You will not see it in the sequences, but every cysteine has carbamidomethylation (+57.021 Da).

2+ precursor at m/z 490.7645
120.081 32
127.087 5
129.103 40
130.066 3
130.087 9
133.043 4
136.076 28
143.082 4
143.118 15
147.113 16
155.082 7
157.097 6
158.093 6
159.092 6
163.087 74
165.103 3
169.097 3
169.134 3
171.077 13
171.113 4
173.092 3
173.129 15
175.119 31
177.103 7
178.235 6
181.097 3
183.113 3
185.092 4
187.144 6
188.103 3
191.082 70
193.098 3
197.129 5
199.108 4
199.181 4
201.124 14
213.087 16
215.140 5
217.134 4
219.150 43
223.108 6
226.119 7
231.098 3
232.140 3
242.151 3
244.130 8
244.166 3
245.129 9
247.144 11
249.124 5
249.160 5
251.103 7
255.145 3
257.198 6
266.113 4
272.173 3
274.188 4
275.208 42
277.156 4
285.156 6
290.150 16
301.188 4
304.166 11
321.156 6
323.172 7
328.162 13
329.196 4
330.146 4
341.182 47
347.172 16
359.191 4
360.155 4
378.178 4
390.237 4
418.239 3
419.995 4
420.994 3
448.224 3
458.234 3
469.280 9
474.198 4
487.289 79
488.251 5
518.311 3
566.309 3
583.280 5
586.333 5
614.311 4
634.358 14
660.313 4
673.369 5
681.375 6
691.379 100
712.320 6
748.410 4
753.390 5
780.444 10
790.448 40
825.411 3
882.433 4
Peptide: [Carbamyl]-FVGFPDKK (0.90)
Mods: carbamylation on the N-terminus | Calculated mass: 979.5127 Da | Precursor mass error: +1.8 ppm | Matched intensity: 60% | Bonds covered: 7 of 7
Assigned peaks: 120.081 -> imm F, 129.103 -> y1-H2O, 130.087 -> y1-NH3, 147.113 -> y1, 157.097 -> int(VG), 163.087 -> a1, 185.092 -> int(PD-CO), 191.082 -> b1, 213.087 -> int(PD), 217.134 -> int(FP-CO), 244.130 -> int(DK), 245.129 -> int(FP), 257.198 -> y2-H2O, 275.208 -> y2, 290.150 -> b2, 304.166 -> int(VGF), 341.182 -> int(PDK), 347.172 -> b3, 360.155 -> int(FPD), 390.237 -> y3, 469.280 -> y4-H2O, 487.289 -> y4, 488.251 -> int(FPDK), 634.358 -> y5, 673.369 -> y6-H2O, 691.379 -> y6, 790.448 -> y7

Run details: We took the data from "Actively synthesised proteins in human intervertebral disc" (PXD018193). Organism(s): Homo sapiens. The sample: material: nucleus pulposus; treatment: ex vivo explant culture with heavy arginine and lysine in hypoxia (1% oxygen); time: 7 days; medium: arginine- and lysine-free alpha-MEM with 10% dialysed FBS, Arg6 and Lys4. The digestion used trypsin. Acquisition details: instrument Orbitrap Fusion Lumos, fragmentation HCD.